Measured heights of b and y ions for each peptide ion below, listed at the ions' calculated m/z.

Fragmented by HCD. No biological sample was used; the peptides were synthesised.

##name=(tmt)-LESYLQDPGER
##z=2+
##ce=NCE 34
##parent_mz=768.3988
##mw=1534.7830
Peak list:
175.119  60 "y1" | 343.254  50 "b1" | 458.236  999 "y4" | 472.297  60 "b2" | 559.329  40 "b3" | 722.392  50 "b4"
835.476  40 "b5" | 963.535  20 "b6" | 1064.501  10 "y9" | 1078.562  270 "b7" | 1193.543  10 "y10"

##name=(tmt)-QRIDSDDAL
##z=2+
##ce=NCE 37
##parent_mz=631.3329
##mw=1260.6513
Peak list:
132.102  60 "y1" | 203.139  40 "y2" | 358.229  30 "b1" | 371.724  440 "b4++" | 415.240  30 "b5++" | 472.754  400 "b6++"
514.330  10 "b2" | 530.267  999 "b7++" | 565.786  130 "b8++" | 742.441  20 "b4" | 829.473  10 "b5" | 904.437  20 "y8"
944.500  30 "b6" | 1059.527  80 "b7" | 1130.564  20 "b8"

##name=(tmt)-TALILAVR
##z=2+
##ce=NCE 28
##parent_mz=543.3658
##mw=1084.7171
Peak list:
175.119  999 "y1" | 274.187  50 "y2" | 331.218  210 "b1" | 345.224  80 "y3" | 402.255  190 "b2" | 458.309  80 "y4"
515.339  490 "b3" | 571.393  120 "y5" | 628.423  889 "b4" | 684.477  160 "y6" | 741.507  629 "b5" | 755.514  350 "y7"
812.544  889 "b6" | 911.613  320 "b7"

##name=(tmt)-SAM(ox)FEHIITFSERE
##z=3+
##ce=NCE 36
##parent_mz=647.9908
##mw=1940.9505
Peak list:
148.060  120 "y1" | 304.162  120 "y2" | 388.239  90 "b2" | 433.204  40 "y3" | 474.726  979 "b6++" | 520.236  80 "y4"
531.268  120 "b7++" | 535.275  240 "b3" | 566.293  80 "y9++" | 587.810  50 "b8++" | 667.305  190 "y5" | 682.343  190 "b4"
768.352  689 "y6" | 811.386  480 "b5" | 813.385  40 "y13++" | 881.436  999 "y7" | 948.445  30 "b6" | 994.520  360 "y8"
1131.579  80 "y9"

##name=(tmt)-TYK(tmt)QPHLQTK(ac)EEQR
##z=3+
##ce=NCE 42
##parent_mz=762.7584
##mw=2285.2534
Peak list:
175.119  759 "y1" | 303.178  490 "y2" | 331.218  360 "b1" | 426.273  380 "b3++" | 432.220  240 "y3" | 490.302  989 "b4++"
494.281  200 "b2" | 538.829  80 "b5++" | 561.263  120 "y4" | 607.358  999 "b6++" | 663.900  210 "b7++" | 727.930  120 "b8++"
731.368  200 "y5" | 832.416  300 "y6" | 960.474  450 "y7" | 979.598  190 "b4" | 1073.559  430 "y8" | 1210.617  130 "y9"
1213.709  90 "b6" | 1307.670  480 "y10"

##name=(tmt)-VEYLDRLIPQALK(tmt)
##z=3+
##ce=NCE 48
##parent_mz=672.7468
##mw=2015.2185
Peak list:
245.184  30 "y2++" | 329.239  430 "b1" | 376.276  999 "y1" | 458.281  819 "b2" | 489.360  440 "y2" | 503.282  470 "b6++"
559.824  90 "b7++" | 560.397  569 "y3" | 584.392  190 "y8++" | 616.366  70 "b8++" | 621.345  799 "b3" | 688.456  180 "y4"
728.922  90 "b10++" | 734.429  330 "b4" | 764.440  60 "b11++" | 785.508  729 "y5" | 849.456  589 "b5" | 898.592  40 "y6"
1005.557  40 "b6"